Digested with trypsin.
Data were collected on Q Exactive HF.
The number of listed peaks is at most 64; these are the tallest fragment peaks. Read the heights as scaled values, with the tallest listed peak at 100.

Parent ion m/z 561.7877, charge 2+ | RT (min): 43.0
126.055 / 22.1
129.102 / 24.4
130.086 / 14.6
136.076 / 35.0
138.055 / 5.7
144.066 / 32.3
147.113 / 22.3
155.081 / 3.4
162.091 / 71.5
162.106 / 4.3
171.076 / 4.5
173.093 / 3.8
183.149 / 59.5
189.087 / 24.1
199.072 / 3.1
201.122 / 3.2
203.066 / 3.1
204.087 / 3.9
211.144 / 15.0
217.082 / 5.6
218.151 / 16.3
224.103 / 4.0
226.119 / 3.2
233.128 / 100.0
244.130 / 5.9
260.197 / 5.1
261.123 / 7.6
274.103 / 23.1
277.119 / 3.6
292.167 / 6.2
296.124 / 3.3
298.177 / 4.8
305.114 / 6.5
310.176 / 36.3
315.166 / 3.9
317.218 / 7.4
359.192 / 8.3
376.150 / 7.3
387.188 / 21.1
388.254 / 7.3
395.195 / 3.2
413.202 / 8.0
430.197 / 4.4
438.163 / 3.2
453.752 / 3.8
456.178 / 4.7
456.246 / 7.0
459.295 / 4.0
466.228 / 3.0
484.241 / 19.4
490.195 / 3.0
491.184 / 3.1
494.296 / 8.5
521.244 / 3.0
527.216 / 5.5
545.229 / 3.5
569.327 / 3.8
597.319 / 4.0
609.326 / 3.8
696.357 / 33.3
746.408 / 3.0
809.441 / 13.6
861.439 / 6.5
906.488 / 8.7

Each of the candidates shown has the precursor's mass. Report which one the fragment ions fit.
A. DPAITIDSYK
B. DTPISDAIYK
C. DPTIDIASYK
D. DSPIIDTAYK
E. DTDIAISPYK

Choice B, DTPISDAIYK.

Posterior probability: 0.99
Assignments: 129.102 y1-H2O+, 130.086 y1-NH3+, 136.076 immonium Y, 147.113 y1+, 189.087 a2+, 199.072 b2-H2O+, 217.082 b2+, 274.103 internal-SDA, 292.167 y2-H2O+, 296.124 b3-H2O+, 298.177 internal-PIS, 310.176 y2+, 387.188 internal-ISDA, 413.202 internal-PISD, 453.752 y8++, 484.241 internal-PISDA, 494.296 y4+, 609.326 y5+, 696.357 y6+, 809.441 y7+, 906.488 y8+